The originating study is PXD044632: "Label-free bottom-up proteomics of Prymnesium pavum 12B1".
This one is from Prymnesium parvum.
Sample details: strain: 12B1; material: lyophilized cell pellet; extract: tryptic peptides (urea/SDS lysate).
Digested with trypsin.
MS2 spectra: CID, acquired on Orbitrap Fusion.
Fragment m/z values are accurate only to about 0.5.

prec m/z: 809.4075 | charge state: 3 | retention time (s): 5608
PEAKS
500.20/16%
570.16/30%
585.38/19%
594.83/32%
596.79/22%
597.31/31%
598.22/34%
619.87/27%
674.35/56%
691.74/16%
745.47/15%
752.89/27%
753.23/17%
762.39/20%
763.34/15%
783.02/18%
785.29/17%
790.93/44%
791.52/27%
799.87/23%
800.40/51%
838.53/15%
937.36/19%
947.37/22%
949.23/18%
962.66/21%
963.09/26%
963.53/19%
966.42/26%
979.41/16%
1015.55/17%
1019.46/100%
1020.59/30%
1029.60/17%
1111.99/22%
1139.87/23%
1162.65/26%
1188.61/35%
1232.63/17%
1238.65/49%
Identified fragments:
674.35,y6
1188.61,y11
594.83,y11^2
1015.55,y19^2
570.16,b11^2
1238.65,b12
619.87,b12^2
762.39,b15^2
1019.46,b20^2
949.23,y18-H2O^2
Plausible peptides:
1) VPTVDGDVELNVPMGTQPSTTIR, weak, 60%
Observed mass: 2425.201 Da